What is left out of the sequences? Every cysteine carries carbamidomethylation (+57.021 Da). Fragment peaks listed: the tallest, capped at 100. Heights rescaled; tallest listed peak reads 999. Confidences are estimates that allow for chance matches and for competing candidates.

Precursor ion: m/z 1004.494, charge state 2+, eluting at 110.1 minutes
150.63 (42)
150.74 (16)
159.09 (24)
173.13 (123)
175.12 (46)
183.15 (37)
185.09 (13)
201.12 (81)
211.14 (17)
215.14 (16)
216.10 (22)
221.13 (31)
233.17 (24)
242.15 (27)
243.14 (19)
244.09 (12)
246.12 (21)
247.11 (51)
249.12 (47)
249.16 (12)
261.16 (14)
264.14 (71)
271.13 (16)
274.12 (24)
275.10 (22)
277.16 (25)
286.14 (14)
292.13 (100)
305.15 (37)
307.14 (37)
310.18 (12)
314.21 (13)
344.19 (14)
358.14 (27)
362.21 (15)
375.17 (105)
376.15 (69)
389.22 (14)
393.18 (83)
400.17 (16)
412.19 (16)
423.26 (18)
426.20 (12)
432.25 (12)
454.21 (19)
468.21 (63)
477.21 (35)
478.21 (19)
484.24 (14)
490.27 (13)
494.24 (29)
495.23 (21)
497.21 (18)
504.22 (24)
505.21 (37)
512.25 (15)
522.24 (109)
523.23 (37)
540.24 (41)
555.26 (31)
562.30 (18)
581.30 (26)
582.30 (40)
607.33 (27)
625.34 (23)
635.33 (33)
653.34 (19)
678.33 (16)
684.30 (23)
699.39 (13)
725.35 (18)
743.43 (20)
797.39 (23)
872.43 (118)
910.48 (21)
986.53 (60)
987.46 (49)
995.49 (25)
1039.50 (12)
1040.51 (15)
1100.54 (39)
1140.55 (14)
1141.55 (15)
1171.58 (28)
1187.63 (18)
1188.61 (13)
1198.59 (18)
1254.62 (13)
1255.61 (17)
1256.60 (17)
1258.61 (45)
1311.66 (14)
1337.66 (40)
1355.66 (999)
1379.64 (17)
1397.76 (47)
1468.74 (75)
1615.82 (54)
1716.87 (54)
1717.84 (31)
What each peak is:
y1: 175.12
int(IP-CO): 183.15
int(PS): 185.09
int(IP): 211.14
int(TF-CO): 221.13
int(FI-CO): 233.17
int(TF): 249.12
int(FI): 261.16
a2: 264.14
b2-H2O: 274.12
b2-NH3: 275.10
b2: 292.13
int(TFI): 362.21
b3-H2O: 375.17
b3-NH3: 376.15
b3: 393.18
int(YTF): 412.19
int(PSALD): 484.24
a4: 512.25
b4-H2O: 522.24
b4-NH3: 523.23
b4: 540.24
y5: 562.30
a5: 625.34
b5-H2O: 635.33
b5: 653.34
y12++: 678.33
y6: 725.35
y7: 872.43
y8: 987.46
prec-H2O++: 995.49
y9: 1100.54
y10: 1171.58
y11: 1258.61
y12-H2O: 1337.66
y12: 1355.66
y13: 1468.74
y14: 1615.82
y15: 1716.87
Call: QYTFIPSALDFYQTSAR
Est. probability: 99%
Modifications: none
Theoretical neutral mass: 2006.9738 Da
Bonds covered: 12 of 16
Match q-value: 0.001
Specificity: one end was not made by the enzyme

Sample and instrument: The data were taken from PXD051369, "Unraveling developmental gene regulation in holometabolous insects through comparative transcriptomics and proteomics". The biological source of the sample is Bombyx mori. Recorded for this sample: material: whole animal; time: pupa, day 3 post-pupation; stage: pupa. Digested with trypsin. Measured on Orbitrap Exploris 480 (HCD).